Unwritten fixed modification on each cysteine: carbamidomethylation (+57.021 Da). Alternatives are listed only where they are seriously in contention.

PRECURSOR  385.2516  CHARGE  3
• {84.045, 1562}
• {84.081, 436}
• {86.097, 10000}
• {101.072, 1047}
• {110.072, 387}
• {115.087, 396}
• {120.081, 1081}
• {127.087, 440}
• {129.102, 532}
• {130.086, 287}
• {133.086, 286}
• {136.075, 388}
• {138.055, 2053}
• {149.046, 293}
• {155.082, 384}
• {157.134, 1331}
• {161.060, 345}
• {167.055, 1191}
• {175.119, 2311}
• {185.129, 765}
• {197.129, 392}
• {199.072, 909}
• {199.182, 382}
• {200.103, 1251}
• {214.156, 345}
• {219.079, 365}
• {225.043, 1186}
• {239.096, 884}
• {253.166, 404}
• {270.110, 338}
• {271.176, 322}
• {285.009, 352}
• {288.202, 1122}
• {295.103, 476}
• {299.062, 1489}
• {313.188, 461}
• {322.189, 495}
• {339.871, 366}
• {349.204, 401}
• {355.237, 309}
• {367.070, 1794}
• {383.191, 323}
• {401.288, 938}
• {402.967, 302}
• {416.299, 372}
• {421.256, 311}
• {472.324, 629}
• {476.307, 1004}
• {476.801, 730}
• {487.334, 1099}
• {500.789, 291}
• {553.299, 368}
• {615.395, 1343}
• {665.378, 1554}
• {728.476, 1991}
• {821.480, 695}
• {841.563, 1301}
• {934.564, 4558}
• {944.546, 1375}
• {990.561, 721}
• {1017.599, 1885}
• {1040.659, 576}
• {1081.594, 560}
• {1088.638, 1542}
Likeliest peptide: IAQLIQALKR 50% / IAQLLQALKR 50%
Observed mass: 1152.733 Da
Ion assignments (first sequence): 84.045 Imm-Q-NH3, 84.081 Imm-K-NH3, 86.097 Imm-L/I, 101.072 Imm-Q, 157.134 a2, 175.119 y1, 185.129 b2, 313.188 b3, 355.237 int(QLI), 416.299 y3, 476.801 y8-NH3²⁺, 487.334 y4, 615.395 y5, 728.476 y6, 841.563 y7, 1040.659 y9

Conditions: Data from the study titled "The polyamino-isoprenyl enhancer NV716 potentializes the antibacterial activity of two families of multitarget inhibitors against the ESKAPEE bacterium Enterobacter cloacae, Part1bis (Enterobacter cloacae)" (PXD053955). The sample was obtained from Enterobacter cloacae. The enzyme used for digestion was trypsin. Instrument of acquisition: Q Exactive Plus. Fragments with a clear isotope pattern were recalculated as singly charged ions.